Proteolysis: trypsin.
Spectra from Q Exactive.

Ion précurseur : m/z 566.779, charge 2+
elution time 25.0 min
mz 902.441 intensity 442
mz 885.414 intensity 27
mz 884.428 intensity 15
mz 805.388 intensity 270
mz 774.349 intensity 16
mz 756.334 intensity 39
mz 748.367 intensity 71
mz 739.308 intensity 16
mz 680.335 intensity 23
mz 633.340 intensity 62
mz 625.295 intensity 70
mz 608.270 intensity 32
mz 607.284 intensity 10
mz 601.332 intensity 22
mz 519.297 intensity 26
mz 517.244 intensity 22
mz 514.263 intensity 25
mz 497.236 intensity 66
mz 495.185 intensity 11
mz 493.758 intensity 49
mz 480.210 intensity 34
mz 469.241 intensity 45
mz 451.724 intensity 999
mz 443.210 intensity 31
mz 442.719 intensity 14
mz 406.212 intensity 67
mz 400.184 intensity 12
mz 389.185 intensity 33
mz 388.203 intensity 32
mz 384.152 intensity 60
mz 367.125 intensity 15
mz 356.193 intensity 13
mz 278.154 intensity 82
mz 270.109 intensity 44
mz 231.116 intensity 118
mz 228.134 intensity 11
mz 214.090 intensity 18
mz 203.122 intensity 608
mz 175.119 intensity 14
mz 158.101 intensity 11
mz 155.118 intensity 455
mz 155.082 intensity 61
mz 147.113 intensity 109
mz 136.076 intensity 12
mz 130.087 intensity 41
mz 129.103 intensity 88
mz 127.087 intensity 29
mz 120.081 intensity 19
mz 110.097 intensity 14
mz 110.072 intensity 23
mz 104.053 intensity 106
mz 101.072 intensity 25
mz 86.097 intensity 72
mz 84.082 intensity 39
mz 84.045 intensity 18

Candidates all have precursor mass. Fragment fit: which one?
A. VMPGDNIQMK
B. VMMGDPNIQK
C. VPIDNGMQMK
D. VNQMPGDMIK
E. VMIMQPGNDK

Option A.

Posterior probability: 0.99
Annotated peaks: 84.045 = immonium Q-17, 84.082 = immonium K-17, 86.097 = immonium L/I, 101.072 = immonium Q, 104.053 = immonium M, 127.087 = PG-28 internal, 129.103 = y1-18, 130.087 = y1-17, 147.113 = y1, 155.082 = PG internal, 203.122 = a2, 228.134 = NI internal, 231.116 = b2, 270.109 = PGD internal, 278.154 = y2, 356.193 = NIQ internal, 384.152 = PGDN internal, 388.203 = y3-18, 389.185 = y3-17, 400.184 = GDNI internal, 406.212 = y3, 442.719 = y8-18(2+), 443.210 = y8-17(2+), 451.724 = y8(2+), 497.236 = PGDNI internal, 517.244 = y9(2+), 519.297 = y4, 625.295 = PGDNIQ internal, 633.340 = y5, 748.367 = y6, 805.388 = y7, 884.428 = y8-18, 885.414 = y8-17, 902.441 = y8